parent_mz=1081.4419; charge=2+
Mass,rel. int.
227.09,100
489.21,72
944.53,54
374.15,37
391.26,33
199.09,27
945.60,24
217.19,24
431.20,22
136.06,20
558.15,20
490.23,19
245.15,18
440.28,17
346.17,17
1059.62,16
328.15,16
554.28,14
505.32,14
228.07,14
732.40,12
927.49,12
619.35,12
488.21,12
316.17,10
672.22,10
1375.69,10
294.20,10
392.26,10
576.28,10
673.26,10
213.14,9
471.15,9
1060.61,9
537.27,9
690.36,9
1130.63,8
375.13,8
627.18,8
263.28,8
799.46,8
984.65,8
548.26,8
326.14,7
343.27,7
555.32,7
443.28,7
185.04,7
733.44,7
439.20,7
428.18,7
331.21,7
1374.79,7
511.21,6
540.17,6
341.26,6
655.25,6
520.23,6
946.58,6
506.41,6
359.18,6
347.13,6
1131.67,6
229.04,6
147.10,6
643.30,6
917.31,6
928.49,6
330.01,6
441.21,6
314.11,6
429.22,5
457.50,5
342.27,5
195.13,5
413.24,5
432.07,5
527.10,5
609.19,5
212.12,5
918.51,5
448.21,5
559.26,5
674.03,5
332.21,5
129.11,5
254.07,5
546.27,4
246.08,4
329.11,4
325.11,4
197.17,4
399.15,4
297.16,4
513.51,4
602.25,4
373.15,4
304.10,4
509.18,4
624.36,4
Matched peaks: {"147.10": "y1", "294.20": "y2", "391.26": "y3", "505.32": "y4", "619.35": "y5", "732.40": "y6", "944.53": "y8", "1059.62": "y9", "1130.63": "y10", "1374.79": "y12", "325.11": "b2", "129.11": "y1-H2O", "488.21": "y4-NH3", "602.25": "y5-NH3", "927.49": "y8-NH3", "227.09": "b2-H3PO4", "374.15": "b3-H3PO4", "489.21": "b4-H3PO4", "576.28": "b5-H3PO4", "690.36": "b6-H3PO4", "297.16": "a2", "375.13": "b3-H3PO4+i", "392.26": "y3+i", "490.23": "b4-H3PO4+i", "506.41": "y4+i", "733.44": "y6+i", "928.49": "y8-NH3+i", "945.60": "y8+i", "1060.61": "y9+i", "1131.67": "y10+i"}
Candidates, best first:
1. [Acetyl]-S[Phospho]DFDSNPFADPDLNNPFK (60%)
2. [Acetyl]-SDFDS[Phospho]NPFADPDLNNPFK (35%)
The site of the modification is ambiguous.
Taxon: Mus musculus

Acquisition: The sample was obtained from Mus musculus. Measured on Orbitrap Fusion Lumos. Fragment m/z values are accurate only to about 0.5.